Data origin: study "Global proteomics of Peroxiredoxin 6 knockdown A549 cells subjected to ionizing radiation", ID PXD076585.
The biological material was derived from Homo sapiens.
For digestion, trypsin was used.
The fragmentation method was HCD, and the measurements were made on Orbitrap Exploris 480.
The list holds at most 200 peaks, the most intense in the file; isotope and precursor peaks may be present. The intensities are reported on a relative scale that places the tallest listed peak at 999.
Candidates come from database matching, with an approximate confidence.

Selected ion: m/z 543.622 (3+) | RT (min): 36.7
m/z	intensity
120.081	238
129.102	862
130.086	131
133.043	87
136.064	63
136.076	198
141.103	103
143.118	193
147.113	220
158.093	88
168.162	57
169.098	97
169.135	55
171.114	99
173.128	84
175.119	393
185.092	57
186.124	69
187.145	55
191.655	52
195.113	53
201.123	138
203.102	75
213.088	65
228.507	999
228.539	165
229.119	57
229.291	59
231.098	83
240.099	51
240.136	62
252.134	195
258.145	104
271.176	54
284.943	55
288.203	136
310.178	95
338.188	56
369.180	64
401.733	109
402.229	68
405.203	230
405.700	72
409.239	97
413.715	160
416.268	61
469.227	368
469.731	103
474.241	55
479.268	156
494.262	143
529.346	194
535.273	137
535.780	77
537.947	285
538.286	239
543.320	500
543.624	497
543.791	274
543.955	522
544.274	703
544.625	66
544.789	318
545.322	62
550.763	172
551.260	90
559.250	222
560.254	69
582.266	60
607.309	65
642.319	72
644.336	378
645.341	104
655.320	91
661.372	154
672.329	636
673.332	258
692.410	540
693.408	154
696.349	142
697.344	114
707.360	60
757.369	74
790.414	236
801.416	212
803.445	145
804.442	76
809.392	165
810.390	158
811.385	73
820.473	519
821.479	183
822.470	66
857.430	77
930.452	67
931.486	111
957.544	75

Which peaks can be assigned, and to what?
b6+ (672.329), y5+ (692.410), parent+++ M+1 (543.955), y6+ (820.473), parent+++ (543.624), y1+ (175.119), a6+ (644.336), b8++ (469.227), parent-NH3+++ (537.947), b6+ M+1 (673.332), parent-NH3+++ M+1 (538.286), b7++ (405.203), b5+ (559.250), immonium Y (136.076), y4+ (529.346), y6+ M+1 (821.479), b9++ (550.763), b7+ (809.392), b7+ M+1 (810.390), y7++ (479.268), y5+ M+1 (693.408), y6-NH3+ (803.445), a6+ M+1 (645.341), b8++ M+1 (469.731), b11-NH3++ (655.320), b9++ M+1 (551.260), y1-NH3+ (158.093), y6-NH3+ M+1 (804.442), y7+ (957.544), b5+ M+1 (560.254), y6-NH3++ (402.229), b10++ (607.309), y3+ (416.268), y5-NH3++ (338.188)

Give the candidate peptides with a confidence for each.
  RDAESIHQYLLQR: 98%